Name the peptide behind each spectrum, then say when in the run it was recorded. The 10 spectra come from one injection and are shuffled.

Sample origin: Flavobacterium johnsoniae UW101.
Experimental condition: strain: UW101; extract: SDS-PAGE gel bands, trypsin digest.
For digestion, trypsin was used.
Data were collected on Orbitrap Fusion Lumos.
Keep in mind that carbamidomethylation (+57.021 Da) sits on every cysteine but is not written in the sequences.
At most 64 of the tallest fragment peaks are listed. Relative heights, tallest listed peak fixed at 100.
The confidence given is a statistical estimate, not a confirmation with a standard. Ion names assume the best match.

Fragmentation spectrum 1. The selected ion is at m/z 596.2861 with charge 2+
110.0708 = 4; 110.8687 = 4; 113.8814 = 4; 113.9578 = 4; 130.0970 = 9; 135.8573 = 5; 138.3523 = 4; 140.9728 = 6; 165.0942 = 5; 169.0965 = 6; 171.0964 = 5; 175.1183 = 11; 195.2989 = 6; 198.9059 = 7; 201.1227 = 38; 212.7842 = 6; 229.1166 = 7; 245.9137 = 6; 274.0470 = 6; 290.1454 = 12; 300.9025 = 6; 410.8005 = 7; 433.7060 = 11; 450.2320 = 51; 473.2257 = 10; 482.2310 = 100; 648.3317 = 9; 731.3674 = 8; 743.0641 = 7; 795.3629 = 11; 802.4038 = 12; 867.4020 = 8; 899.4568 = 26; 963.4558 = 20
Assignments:
- 169.10: PA internal
- 175.12: y1
- 201.12: a2
- 229.12: b2
- 290.15: y2
- 433.71: y7(2+)
- 450.23: y8-CH4SO(2+)
- 473.23: y8-H2O(2+)
- 482.23: y8(2+)
- 648.33: y5
- 731.37: y6-CH4SO
- 795.36: y6
- 802.40: y7-CH4SO
- 899.46: y8-CH4SO
- 963.46: y8
Best match: DIPAM[Oxidation]TKEDR
Confidence: 99%
Retention time: 20.1 min

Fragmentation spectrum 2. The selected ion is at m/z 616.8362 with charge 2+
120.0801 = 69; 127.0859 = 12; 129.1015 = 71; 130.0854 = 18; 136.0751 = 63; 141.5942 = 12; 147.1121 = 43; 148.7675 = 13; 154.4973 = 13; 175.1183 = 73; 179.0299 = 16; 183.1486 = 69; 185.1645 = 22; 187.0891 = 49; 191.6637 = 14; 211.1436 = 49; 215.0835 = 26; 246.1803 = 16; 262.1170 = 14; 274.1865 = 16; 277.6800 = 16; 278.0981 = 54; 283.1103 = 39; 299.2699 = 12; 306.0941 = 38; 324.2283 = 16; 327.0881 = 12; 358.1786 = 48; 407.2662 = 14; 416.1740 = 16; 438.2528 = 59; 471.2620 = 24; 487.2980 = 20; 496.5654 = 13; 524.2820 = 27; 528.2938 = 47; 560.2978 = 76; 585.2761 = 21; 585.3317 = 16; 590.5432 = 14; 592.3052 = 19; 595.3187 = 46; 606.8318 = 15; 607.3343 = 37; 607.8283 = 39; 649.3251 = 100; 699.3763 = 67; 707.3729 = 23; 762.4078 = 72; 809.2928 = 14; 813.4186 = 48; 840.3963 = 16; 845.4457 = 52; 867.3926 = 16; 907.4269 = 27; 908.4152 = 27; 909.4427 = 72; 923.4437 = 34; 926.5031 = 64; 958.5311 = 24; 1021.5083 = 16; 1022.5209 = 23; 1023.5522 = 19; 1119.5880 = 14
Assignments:
- 175.12: y1
- 183.15: a2
- 211.14: b2
- 324.23: b3
- 358.18: PIM[Oxidation] internal
- 407.27: b4-CH4SO
- 471.26: b4
- 528.29: y11-CH4SO(2+)
- 560.30: y11(2+)
- 592.31: y6
- 607.83: prec-H2O(2+)
- 649.33: y7
- 762.41: y8
- 845.45: y9-CH4SO
- 909.44: y9
- 958.53: y10-CH4SO
- 1022.52: y10
- 1119.59: y11
Best match: IPIM[Oxidation]IGGATTSR
Confidence: 99%
Retention time: 32.7 min

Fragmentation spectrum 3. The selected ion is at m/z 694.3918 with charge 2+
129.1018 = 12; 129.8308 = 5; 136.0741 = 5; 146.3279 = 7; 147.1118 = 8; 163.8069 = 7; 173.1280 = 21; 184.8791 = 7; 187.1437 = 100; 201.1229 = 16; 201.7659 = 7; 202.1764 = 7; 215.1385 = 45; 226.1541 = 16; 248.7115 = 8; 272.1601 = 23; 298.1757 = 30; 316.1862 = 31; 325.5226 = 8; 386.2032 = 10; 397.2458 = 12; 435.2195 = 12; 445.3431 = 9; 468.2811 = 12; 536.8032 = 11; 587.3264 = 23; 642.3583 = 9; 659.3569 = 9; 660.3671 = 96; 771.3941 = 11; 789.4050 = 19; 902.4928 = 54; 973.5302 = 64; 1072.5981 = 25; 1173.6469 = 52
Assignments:
- 129.10: y1-H2O
- 147.11: y1
- 173.13: TV-CO internal
- 187.14: a2
- 201.12: TV internal
- 215.14: b2
- 226.15: PK internal
- 272.16: TVA internal
- 298.18: b3-H2O
- 316.19: b3
- 386.20: y7-H2O(2+)
- 397.25: b4-H2O
- 435.22: y4
- 468.28: b5-H2O
- 536.80: y10(2+)
- 587.33: y11(2+)
- 642.36: y6-H2O
- 660.37: y6
- 771.39: y7-H2O
- 789.41: y7
- 902.49: y8
- 973.53: y9
- 1072.60: y10
- 1173.65: y11
Best match: TITVALEPKSNSK
Confidence: 99%
Retention time: 27.1 min

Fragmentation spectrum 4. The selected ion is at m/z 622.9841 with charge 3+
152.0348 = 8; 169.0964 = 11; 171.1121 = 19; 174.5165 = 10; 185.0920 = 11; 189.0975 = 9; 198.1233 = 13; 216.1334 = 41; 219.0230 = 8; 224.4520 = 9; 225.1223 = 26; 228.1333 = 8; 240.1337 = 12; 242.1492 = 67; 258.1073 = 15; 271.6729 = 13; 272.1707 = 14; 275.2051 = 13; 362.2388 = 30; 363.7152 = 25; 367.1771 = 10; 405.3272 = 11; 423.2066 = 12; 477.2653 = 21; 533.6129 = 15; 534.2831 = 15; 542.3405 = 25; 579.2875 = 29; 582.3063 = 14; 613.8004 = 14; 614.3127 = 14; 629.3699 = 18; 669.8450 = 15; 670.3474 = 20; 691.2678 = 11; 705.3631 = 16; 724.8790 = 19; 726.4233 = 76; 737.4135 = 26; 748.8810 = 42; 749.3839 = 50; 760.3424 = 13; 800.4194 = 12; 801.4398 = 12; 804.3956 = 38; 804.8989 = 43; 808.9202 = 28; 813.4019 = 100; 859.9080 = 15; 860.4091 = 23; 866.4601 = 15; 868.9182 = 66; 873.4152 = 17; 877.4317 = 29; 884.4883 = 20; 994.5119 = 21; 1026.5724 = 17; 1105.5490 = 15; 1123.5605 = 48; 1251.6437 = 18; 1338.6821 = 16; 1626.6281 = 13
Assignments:
- 198.12: SK-H2O internal
- 216.13: SK internal
- 225.12: b2-NH3
- 242.15: b2
- 258.11: QE internal
- 275.21: y2
- 362.24: y3
- 477.27: y4
- 613.80: b11-NH3(2+)
- 669.85: y11(2+)
- 670.35: y11(2+) M+1
- 705.36: y12(2+)
- 737.41: y6
- 748.88: y13(2+)
- 749.38: y13(2+) M+1
- 804.40: y14-H2O(2+)
- 804.90: y14-H2O(2+) M+1
- 813.40: y14(2+)
- 866.46: y7
- 868.92: y15-NH3(2+)
- 877.43: y15(2+)
- 994.51: y8
- 1105.55: y9-H2O
- 1123.56: y9
- 1251.64: y10
- 1338.68: y11
Best match: IQESASKEQELFDSKK
Confidence: 99%
Retention time: 24.8 min

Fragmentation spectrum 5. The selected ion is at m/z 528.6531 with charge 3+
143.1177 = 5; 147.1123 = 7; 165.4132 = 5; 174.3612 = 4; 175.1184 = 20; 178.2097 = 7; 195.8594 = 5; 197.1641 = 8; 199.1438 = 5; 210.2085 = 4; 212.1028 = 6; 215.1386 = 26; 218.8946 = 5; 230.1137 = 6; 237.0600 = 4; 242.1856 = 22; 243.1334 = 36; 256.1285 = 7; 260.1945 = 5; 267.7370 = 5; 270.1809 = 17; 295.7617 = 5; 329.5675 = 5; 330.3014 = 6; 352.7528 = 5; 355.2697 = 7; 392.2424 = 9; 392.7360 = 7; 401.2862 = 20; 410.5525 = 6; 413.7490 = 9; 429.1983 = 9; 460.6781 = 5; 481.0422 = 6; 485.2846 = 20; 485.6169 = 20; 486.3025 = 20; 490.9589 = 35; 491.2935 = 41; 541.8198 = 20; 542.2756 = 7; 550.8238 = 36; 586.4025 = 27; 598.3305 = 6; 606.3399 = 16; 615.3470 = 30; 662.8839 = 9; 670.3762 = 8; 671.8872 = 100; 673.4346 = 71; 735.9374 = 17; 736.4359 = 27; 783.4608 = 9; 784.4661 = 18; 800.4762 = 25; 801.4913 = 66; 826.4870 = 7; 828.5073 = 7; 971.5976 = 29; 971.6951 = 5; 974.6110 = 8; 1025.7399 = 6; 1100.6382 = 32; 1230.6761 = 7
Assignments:
- 175.12: y1
- 215.14: LE-CO internal
- 242.19: b2
- 243.13: LE internal
- 355.27: b3
- 392.24: y7-H2O(2+)
- 392.74: y7-NH3(2+)
- 401.29: y3
- 429.20: LEEG internal
- 486.30: y9(2+)
- 490.96: y13(3+)
- 491.29: y13(3+) M+1
- 541.82: y10-H2O(2+)
- 550.82: y10(2+)
- 586.40: y5
- 606.34: y11-H2O(2+)
- 615.35: y11(2+)
- 662.88: y12-H2O(2+)
- 670.38: b6
- 671.89: y12(2+)
- 673.43: y6
- 735.94: y13(2+)
- 736.44: y13(2+) M+1
- 783.46: b7
- 784.47: y7-NH3
- 801.49: y7
- 971.60: y9
- 1100.64: y10
Best match: IKLEEGIQSGKILR
Confidence: 99%
Retention time: 30.0 min

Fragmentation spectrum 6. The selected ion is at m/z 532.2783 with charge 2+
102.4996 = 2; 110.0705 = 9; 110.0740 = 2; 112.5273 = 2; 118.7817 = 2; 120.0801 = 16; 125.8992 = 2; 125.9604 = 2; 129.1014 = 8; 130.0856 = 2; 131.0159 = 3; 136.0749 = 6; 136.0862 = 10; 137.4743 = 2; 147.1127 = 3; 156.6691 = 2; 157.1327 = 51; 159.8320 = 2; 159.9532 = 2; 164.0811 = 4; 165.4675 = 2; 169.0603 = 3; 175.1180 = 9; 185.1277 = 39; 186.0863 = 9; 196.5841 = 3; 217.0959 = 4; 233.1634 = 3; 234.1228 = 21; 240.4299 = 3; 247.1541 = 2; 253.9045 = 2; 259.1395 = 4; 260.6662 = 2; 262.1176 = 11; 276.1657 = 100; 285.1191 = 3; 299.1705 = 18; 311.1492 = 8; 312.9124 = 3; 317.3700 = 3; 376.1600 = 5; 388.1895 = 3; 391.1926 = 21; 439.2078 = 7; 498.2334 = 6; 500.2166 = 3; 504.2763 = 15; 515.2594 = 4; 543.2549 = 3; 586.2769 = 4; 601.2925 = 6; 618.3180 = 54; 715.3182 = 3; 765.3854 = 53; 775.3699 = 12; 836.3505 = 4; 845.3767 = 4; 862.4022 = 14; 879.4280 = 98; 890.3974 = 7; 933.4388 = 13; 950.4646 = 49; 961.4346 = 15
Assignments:
- 120.08: immonium F
- 157.13: a2
- 175.12: y1
- 185.13: b2
- 186.09: AN internal
- 234.12: NF-CO internal
- 259.14: y2-NH3
- 262.12: NF internal
- 276.17: y2
- 299.17: b3
- 376.16: NFN internal
- 391.19: y3
- 504.28: y4
- 543.25: b5-NH3
- 601.29: y5-NH3
- 618.32: y5
- 765.39: y6
- 862.40: y7-NH3
- 879.43: y7
- 933.44: y8-NH3
- 950.46: y8
Best match: LANFNIDTR
Confidence: 99%
Retention time: 33.1 min

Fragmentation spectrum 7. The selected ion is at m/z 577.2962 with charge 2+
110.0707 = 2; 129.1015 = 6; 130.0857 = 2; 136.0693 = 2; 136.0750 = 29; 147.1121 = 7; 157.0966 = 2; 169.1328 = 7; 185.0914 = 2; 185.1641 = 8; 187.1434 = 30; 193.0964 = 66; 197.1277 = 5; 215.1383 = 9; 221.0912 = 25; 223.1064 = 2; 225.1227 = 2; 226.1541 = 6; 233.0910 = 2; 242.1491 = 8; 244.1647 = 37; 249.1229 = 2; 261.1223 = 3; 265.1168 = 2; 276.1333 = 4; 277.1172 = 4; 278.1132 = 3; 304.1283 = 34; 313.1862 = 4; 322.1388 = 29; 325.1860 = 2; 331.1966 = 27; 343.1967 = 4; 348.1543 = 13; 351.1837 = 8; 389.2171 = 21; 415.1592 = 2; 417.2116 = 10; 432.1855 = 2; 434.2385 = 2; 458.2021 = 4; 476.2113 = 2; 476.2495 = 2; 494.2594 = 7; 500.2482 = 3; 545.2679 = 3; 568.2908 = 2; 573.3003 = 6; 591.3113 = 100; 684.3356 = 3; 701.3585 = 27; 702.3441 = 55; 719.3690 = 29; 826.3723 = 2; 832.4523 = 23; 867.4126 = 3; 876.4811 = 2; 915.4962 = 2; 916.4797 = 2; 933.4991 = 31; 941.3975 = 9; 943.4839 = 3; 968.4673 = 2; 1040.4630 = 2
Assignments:
- 129.10: y1-H2O
- 130.09: y1-NH3
- 136.08: immonium Y
- 147.11: y1
- 157.10: SP-CO internal
- 185.09: SP internal
- 187.14: TI-CO internal
- 193.10: a2
- 197.13: TI-H2O internal
- 215.14: TI internal
- 221.09: b2
- 226.15: y2-H2O
- 242.15: IQ internal
- 244.16: y2
- 261.12: PY internal
- 265.12: YT internal
- 304.13: b3-H2O
- 313.19: y3-H2O
- 322.14: b3
- 325.19: TIQ-H2O internal
- 331.20: y3
- 343.20: TIQ internal
- 348.15: PYS internal
- 351.18: y6-H2O(2+)
- 417.21: b4-H2O
- 476.21: QPYS internal
- 476.25: y4-H2O
- 494.26: y4
- 545.27: b5-H2O
- 568.29: prec-H2O(2+)
- 573.30: y5-H2O
- 591.31: y5
- 701.36: y6-H2O
- 702.34: y6-NH3
- 719.37: y6
- 832.45: y7
- 915.50: y8-H2O
- 916.48: y8-NH3
- 933.50: y8
Best match: GYTIQPYSPK
Confidence: 99%
Retention time: 30.3 min

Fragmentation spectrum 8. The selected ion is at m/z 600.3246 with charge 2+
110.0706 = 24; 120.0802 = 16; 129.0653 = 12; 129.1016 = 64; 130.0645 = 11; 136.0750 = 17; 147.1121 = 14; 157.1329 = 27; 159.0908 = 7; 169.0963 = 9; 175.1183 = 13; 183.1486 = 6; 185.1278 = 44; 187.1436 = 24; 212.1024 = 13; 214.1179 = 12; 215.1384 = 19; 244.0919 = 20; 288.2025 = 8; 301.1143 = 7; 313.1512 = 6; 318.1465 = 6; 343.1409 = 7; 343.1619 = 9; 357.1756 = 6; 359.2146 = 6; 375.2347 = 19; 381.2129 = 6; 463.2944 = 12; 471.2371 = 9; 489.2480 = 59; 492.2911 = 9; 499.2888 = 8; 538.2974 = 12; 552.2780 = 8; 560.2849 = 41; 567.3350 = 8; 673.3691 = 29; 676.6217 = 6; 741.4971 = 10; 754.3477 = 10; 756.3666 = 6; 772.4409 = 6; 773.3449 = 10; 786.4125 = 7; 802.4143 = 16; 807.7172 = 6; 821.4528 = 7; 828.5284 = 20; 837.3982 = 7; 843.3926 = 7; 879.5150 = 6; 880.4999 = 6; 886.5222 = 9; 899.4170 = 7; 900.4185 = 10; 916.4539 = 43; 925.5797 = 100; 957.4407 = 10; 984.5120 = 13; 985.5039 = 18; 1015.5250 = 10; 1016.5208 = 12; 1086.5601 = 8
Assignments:
- 129.10: y1-H2O
- 147.11: y1
- 157.13: a2
- 185.13: b2
- 343.14: PNM internal
- 343.16: VNE internal
- 357.18: NEI internal
- 381.21: b4-NH3
- 471.24: y4-H2O
- 489.25: y4
- 560.28: y5
- 673.37: y6
- 802.41: y7
- 916.45: y8
- 1015.53: y9
- 1016.52: y9 M+1
- 1086.56: y10
Best match: LAVNEIAPNMK
Confidence: 99%
Retention time: 34.5 min

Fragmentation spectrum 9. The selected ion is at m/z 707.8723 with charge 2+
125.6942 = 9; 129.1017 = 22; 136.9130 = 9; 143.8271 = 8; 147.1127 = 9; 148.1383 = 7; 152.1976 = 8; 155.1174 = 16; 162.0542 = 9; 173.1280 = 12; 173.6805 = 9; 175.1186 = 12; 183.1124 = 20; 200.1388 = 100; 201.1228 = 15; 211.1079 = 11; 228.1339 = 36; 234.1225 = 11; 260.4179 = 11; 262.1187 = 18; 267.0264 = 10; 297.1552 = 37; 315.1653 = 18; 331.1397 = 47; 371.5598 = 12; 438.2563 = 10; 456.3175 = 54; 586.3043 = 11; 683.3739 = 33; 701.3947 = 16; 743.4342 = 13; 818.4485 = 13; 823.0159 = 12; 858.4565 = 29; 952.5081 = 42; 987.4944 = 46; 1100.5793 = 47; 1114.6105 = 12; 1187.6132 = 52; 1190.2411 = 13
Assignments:
- 129.10: y1-H2O
- 147.11: y1
- 173.13: LS-CO internal
- 183.11: LS-H2O internal
- 200.14: a2
- 201.12: LS internal
- 211.11: b2-NH3
- 228.13: b2
- 297.16: b3-H2O
- 315.17: b3
- 456.32: y4
- 743.43: y7
- 858.46: y8
- 987.49: y9
- 1100.58: y10
- 1187.61: y11
Best match: NLSIEDEGTPIVK
Confidence: 99%
Retention time: 36.2 min

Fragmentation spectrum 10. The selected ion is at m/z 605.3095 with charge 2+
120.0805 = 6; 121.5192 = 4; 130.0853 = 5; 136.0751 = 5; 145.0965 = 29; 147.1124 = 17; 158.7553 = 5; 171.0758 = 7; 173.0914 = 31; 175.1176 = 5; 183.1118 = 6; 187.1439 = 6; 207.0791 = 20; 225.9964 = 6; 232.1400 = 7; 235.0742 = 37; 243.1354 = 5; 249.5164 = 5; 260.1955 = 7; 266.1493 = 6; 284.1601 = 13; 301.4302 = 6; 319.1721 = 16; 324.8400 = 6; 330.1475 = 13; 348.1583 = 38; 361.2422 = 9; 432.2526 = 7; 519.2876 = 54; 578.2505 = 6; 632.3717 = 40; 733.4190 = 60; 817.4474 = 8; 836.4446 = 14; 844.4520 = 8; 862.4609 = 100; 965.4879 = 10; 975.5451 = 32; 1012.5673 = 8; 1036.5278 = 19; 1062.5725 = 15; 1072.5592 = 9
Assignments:
- 171.08: b2-CH4SO
- 175.12: y1
- 207.08: a2
- 232.14: y2
- 235.07: b2
- 243.14: IE internal
- 284.16: b3-CH4SO
- 319.17: y3
- 330.15: b3-H2O
- 348.16: b3
- 432.25: y4
- 519.29: y5
- 578.25: b5
- 632.37: y6
- 733.42: y7
- 844.45: y8-H2O
- 862.46: y8
- 975.55: y9
- 1062.57: y10
Best match: M[Oxidation]SIETISLSGR
Confidence: 99%
Looks chimeric with: TAAENDFVTLK/2 at m/z 604.81, with y1 147.11, b2 173.09, y2 260.20, y3 361.24, y7 836.44, y8 965.49, y9 1036.53
Retention time: 33.7 min